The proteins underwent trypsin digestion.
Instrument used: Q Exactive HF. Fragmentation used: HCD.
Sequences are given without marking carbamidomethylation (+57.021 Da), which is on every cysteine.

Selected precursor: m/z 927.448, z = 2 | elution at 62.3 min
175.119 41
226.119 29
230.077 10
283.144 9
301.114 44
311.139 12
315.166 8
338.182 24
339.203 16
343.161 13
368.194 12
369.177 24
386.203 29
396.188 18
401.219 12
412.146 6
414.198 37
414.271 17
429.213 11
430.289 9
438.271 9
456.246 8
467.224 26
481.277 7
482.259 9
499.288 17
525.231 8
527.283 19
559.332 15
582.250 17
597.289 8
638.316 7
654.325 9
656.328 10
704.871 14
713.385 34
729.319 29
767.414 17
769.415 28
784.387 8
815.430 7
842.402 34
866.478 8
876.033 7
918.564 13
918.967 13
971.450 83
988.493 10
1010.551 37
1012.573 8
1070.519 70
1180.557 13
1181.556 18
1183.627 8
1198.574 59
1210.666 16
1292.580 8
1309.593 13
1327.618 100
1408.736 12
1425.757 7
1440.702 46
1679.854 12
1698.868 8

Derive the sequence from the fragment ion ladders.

The uncharged mass of the precursor at m/z 927.448 (2+) is 1852.881 Da.

y series read C-terminus first; origin at water plus a proton (19.018):
y1 175.119: +156.101 = R
y2 338.182: +163.063 = Y
y3 467.224: +129.042 = E
y4 582.250: +115.026 = D
y5 729.319: +147.069 = F
y6 842.402: +113.083 = L/I
y7 971.450: +129.048 = E
y8 1070.519: +99.069 = V
y9 1198.574: +128.055 = Q
y10 1327.618: +129.044 = E
y11 1440.702: +113.084 = L/I
Beyond the last y ion, up to the whole peptide (MH+): 413.19 = an open gap

The b ladder begins at 1.007 (a proton) and is read from the N-terminus:
b? 301.114: +300.107 = a gap consistent with H + Y, or N + W
b? 414.198: +113.084 = L/I
b? 527.283: +113.085 = L/I
b? 656.328: +129.045 = E
b? 784.387: +128.059 = Q

So far the sequence reads [300.107]LLEQVELFDEYR, with masses in place of the unread parts. Mass does not tell L from I, so L stands for either.

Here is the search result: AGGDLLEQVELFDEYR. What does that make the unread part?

The gap of 300.107 is AGGD, calculated 300.107.
The peptide's calculated mass is 1852.884 Da.

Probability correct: 99%
Ions assigned: 175.119 [y(1)] | 230.077 [internal GGD] | 301.114 [b(4)] | 338.182 [y(2)] | 343.161 [internal GGDL] | 386.203 [a(5)] | 396.188 [b(5)-H2O] | 414.198 [b(5)] | 467.224 [y(3)] | 499.288 [a(6)] | 527.283 [b(6)] | 582.250 [y(4)] | 638.316 [b(7)-H2O] | 656.328 [b(7)] | 729.319 [y(5)] | 784.387 [b(8)] | 842.402 [y(6)] | 971.450 [y(7)] | 1070.519 [y(8)] | 1180.557 [y(9)-H2O] | 1181.556 [y(9)-NH3] | 1198.574 [y(9)] | 1327.618 [y(10)] | 1440.702 [y(11)]